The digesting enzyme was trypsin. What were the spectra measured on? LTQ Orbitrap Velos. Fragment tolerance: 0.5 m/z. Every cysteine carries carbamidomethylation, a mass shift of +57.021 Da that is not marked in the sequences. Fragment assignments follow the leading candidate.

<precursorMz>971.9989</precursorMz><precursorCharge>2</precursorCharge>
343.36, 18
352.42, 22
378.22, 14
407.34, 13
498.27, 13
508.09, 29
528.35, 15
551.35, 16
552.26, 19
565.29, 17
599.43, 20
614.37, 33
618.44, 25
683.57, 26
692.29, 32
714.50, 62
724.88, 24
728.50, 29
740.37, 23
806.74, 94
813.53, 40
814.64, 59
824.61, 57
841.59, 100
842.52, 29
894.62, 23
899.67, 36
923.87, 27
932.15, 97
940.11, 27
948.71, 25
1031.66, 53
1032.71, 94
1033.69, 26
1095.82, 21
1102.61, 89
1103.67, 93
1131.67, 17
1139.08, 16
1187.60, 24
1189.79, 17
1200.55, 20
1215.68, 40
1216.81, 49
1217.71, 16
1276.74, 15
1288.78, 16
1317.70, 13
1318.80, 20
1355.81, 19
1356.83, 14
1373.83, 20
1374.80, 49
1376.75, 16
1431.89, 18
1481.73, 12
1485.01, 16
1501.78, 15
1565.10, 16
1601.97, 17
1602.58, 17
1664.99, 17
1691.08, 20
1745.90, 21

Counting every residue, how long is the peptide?
18 residues in total.

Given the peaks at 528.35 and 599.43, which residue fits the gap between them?
For a gap of 71.08, the match is alanine (A), with residue mass 71.04.

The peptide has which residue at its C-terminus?
It is lysine (K).

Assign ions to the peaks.
mz,ion
528.35,y4
599.43,y5
714.50,y6
813.53,y7
1031.66,y9
1102.61,y10
1215.68,y11
1373.83,y13
1501.78,y14
728.50,b7
841.59,b8
1355.81,y13-H2O
824.61,b8-NH3
894.62,b9-H2O
552.26,b5-H2O or y10(2+)
842.52,b8 M+1

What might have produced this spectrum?
EAIQQGTLAAFVDAFYAK [0.99]

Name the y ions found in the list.
y4, y5, y6, y7, y9, y10, y11, y13 and y14.

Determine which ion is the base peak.
m/z 841.59: b8, the first 8 residues (EAIQQGTL), charge 1+.

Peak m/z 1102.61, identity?
The peak at m/z 1102.61 is y10: the last 10 residues (AAFVDAFYAK), charge 1+.

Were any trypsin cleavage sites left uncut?
None.